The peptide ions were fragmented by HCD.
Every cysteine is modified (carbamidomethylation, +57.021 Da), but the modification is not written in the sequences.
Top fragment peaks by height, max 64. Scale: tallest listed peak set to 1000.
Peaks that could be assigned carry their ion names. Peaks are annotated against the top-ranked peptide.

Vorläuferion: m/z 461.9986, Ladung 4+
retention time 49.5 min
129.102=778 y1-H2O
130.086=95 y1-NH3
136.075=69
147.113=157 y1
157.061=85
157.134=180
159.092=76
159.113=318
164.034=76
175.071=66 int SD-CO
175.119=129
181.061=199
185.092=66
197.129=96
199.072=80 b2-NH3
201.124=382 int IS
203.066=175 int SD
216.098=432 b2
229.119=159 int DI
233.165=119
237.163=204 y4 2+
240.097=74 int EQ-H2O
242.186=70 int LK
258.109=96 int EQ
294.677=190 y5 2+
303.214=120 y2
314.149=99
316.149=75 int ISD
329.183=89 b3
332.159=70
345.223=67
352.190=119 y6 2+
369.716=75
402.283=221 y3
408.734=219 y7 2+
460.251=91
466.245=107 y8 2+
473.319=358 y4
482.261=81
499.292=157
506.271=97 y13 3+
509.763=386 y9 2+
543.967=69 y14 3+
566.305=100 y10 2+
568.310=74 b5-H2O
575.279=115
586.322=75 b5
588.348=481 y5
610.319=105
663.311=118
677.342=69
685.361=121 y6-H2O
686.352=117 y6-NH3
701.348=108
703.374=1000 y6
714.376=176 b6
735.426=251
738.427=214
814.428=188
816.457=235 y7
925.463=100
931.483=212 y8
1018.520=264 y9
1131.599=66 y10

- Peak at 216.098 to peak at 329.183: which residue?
  A gap of 113.085 fits leucine or isoleucine (L/I), residue mass 113.084.

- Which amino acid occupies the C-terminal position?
  K, lysine.

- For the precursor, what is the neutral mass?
  1843.965 Da, calculated as (m/z − 1.00728) × 4.

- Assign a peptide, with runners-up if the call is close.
  1) SQLKEQISDIDDAVRK - 99%

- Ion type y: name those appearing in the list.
  y1, y2, y3, y4, y5, y6, y7, y8, y9, y10, y13 and y14.

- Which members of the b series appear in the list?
  b2, b3, b5 and b6.

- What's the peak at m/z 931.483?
  m/z 931.483 is labelled y8, which refers to the last 8 residues (DIDDAVRK), charge 1+.